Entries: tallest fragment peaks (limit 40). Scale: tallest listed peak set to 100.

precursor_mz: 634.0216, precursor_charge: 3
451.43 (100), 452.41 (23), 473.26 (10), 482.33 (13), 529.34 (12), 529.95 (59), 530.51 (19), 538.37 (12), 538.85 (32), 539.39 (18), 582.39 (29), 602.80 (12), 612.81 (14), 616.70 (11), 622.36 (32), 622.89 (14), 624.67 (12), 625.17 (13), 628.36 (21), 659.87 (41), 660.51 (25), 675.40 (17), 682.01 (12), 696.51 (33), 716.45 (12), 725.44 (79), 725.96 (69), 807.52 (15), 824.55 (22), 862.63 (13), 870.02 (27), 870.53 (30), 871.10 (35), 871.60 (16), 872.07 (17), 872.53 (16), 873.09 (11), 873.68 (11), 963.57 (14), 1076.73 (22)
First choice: (+304.21)-ITPDMTLQNMK(+304.21)
Assignment confidence: near certain, 99%
Mods: a TMTpro tag on the N-terminus and a TMTpro tag on K11
Elemental formula: C70[13C]14H144N16[15N]4O24S2
Monoisotopic mass: 1899.0455 Da
Error: -1.3 ppm
Share of listed intensity explained: 53%
Bond coverage: 6 of 10
Protein match: E3 SUMO-protein ligase RanBP2 (RANBP2, P49792)
Protein positions: 2386-2396
Measured neutral mass: 1899.043 Da
Fragment assignments: y1+ = 451.43; y2+ = 582.39; y3+ = 696.51; y4+ = 824.55; b5+ = 862.63; b6+ = 963.57; b6++ = 482.33; b7+ = 1076.73; b7++ = 538.85; b9++ = 659.87; b10++ = 725.44; y4-NH3+ = 807.52; b7-H2O++ = 529.95; b10-H2O++ = 716.45; parent-H2O+++ = 628.36; y1+ isotope = 452.41

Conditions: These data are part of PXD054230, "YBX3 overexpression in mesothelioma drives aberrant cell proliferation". Source species: Homo sapiens. The sample: material: cultured cells; extract: OOPS interface (RNA-bound proteins); mixed conditions: mesothelioma patient-derived cell lines 7T, 8T, 13T and healthy primary control cells. Digestion protease: trypsin. How were the spectra acquired? On Orbitrap Fusion Lumos, using CID. Expect fragment mass errors of up to 0.5 m/z.